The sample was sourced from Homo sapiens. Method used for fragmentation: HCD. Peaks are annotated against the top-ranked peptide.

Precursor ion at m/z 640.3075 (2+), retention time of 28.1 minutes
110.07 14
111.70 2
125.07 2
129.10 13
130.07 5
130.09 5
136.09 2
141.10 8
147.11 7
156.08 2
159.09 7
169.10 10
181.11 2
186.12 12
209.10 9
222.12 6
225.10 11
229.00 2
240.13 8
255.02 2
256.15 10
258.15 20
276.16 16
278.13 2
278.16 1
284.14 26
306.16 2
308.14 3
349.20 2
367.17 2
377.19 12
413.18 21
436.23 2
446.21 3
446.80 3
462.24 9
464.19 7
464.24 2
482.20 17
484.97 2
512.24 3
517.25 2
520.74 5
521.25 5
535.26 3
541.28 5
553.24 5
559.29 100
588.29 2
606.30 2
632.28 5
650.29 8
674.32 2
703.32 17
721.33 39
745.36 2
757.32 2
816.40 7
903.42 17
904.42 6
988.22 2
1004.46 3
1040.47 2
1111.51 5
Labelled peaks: y1 +K = 147.11, y2 +E = 276.16, y3 +W = 462.24, y4 +P = 559.29, y5 +D = 674.32, y6 +A = 745.36, y7 +A = 816.40, y8 +S = 903.42, y9 +H = 1040.47, y9++ = 520.74, y10 +A = 1111.51, b2 +AP = 169.10, b3 +A = 240.13, b4 +H = 377.19, b6 +SA = 535.26, b7 +A = 606.30, b8 +D = 721.33, b10 +PW = 1004.46, y1-H2O = 129.10, y1-NH3 = 130.09, y2-H2O = 258.15, y4-H2O = 541.28, y9-NH3++ = 512.24, b3-H2O = 222.12, b5-H2O = 446.21, b6-H2O = 517.25, b7-H2O = 588.29, b8-H2O = 703.32, a2 = 141.10, a4 = 349.20, internal-AH-CO = 181.11, internal-AH = 209.10, internal-HS = 225.10, internal-PW-CO = 256.15, internal-PW = 284.14, internal-PAH = 306.16, internal-AHSA = 367.17, internal-PWE = 413.18, immonium H = 110.07, immonium W = 159.09, y9++ 13C = 521.25
Call: APAHSAADPWEK
Match confidence: very high
Molecular formula: C57H82N16O18
Precursor error: +0.9 ppm
Intensity explained: 82%
From protein: Protein PIMREG (PIMREG, Q9BSJ6)
Organism: Homo sapiens
Residues the ladder does not order: A1-P2